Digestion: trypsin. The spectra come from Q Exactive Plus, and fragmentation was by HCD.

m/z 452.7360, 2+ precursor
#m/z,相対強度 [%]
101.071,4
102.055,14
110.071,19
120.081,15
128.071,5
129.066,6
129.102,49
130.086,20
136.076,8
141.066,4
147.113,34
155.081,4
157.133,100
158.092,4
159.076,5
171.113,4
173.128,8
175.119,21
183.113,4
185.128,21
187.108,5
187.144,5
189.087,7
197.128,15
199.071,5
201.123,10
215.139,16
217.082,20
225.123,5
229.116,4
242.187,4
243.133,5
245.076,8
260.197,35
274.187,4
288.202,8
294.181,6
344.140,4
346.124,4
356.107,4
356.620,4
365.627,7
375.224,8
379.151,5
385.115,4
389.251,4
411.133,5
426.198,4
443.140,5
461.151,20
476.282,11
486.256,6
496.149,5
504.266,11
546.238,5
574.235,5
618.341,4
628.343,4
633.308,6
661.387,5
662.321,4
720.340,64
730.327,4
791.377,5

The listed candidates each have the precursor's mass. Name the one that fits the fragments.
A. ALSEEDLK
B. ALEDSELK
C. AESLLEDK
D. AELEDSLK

A.

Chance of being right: 0.99
Ion assignments: 102.055 Imm-E | 129.102 y1-H2O | 130.086 y1-NH3 | 147.113 y1 | 157.133 a2 | 173.128 int(LS-CO) | 183.113 int(LS-H2O) | 185.128 b2 | 189.087 int(SE-CO) | 199.071 int(SE-H2O) | 201.123 int(LS) | 217.082 int(SE) | 229.116 int(DL) | 242.187 y2-H2O | 245.076 int(ED) | 260.197 y2 | 346.124 int(SEE) | 375.224 y3 | 461.151 int(SEED) | 486.256 y4-H2O | 504.266 y4 | 633.308 y5 | 720.340 y6